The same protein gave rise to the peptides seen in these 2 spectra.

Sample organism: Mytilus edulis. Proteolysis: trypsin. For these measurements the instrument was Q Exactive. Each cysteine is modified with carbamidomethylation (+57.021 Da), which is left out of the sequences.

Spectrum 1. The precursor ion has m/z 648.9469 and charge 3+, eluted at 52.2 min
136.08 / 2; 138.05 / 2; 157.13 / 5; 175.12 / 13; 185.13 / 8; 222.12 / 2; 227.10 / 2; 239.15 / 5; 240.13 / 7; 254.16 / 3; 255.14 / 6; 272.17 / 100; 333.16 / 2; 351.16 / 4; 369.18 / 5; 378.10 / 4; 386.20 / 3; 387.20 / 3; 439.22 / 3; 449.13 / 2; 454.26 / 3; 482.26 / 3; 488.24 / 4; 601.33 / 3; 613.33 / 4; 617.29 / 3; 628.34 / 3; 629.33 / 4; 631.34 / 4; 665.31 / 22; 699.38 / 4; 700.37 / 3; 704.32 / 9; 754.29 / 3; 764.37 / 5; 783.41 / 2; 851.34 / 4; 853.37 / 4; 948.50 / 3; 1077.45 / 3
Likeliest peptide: QKEIFAM(ox)DDM(ox)SETDPR 0.99
Peak labels: 175.12 (y1); 272.17 (y2); 387.20 (y3); 488.24 (y4); 617.29 (y5); 704.32 (y6); 386.20 (b3); 254.16 (y2-H2O); 255.14 (y2-NH3); 239.15 (b2-H2O); 240.13 (b2-NH3); 369.18 (b3-NH3); 482.26 (b4-NH3); 628.34 (b5-H2O); 629.33 (b5-NH3); 699.38 (b6-H2O); 700.37 (b6-NH3); 1077.45 (b9-NH3); 378.10 (int M(ox)DD); 449.13 (int AM(ox)DD)

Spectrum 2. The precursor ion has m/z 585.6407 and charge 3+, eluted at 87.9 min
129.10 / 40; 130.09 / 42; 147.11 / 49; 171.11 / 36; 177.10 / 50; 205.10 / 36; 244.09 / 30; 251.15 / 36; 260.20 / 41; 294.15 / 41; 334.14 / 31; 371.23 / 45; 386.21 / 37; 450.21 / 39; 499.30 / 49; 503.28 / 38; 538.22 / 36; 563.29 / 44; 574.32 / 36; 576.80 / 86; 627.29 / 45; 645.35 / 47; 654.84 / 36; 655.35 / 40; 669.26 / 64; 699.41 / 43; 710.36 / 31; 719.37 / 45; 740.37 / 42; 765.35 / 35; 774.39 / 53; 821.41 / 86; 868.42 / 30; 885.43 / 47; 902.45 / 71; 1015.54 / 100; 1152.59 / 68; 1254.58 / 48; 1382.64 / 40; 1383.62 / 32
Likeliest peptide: LGFEGVHLQEAADQIK 0.99
Peak labels: 147.11 (y1); 260.20 (y2); 503.28 (y4); 574.32 (y5); 645.35 (y6); 774.39 (y7); 902.45 (y8); 1015.54 (y9); 1152.59 (y10); 576.80 (y10(2+)); 654.84 (y12(2+)); 719.37 (y13(2+)); 821.41 (y15(2+)); 171.11 (b2); 740.37 (b7); 129.10 (y1-H2O); 130.09 (y1-NH3); 371.23 (y3-NH3); 885.43 (y8-NH3); 710.36 (y13-H2O(2+)); 177.10 (int GF-CO); 205.10 (int GF); 244.09 (int DQ); 251.15 (int HL); 294.15 (int GVH); 334.14 (int GFE); 655.35 (y12(2+) isotope)

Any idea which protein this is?
Succinate--CoA ligase [GDP-forming] subunit beta, mitochondrial (MEDL_56265, A0A8S3UPA7).

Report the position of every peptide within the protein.
LGFEGVHLQEAADQIK (206-221), QKEIFAMDDMSETDPR (265-280).

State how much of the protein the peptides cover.
Sequence coverage is 7% (32 of 441 residues).